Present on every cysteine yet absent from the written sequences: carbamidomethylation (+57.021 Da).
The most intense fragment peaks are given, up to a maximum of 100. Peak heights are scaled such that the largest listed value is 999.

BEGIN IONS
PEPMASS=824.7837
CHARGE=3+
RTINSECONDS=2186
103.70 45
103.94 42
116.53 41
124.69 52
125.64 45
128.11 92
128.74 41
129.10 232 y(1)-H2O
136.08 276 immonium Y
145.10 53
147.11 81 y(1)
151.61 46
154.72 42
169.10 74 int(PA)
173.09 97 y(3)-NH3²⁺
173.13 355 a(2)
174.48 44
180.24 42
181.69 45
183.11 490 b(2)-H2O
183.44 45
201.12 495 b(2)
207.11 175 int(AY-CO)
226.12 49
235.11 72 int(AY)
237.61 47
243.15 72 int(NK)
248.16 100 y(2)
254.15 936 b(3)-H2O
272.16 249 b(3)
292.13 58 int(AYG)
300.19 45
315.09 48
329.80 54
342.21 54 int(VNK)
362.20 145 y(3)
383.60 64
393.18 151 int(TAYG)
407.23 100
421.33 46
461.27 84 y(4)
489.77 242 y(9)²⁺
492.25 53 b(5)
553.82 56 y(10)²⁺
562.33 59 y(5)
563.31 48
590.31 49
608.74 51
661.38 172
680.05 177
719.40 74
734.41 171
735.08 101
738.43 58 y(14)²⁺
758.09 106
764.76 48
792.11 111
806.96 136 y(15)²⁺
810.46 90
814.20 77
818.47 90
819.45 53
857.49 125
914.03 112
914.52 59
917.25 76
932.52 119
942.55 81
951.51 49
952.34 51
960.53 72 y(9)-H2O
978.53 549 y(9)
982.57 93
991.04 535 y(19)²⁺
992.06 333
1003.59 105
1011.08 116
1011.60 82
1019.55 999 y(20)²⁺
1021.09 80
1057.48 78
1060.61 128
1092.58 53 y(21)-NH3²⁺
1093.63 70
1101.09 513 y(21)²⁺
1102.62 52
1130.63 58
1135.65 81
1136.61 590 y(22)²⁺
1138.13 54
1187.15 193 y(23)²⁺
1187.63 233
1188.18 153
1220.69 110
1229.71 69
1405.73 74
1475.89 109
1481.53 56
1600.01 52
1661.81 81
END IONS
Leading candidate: VTAYGPGLTHGVVNKPATFTVNTK [99%]
Modifications: none
Formula: C112H178N30O33
Error: +4.9 ppm
Explained intensity: 60%
Order not shown by the fragments: P6-T9, G11-N14, P16-F19

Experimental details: The sample originates from Homo sapiens. Fragmented by HCD.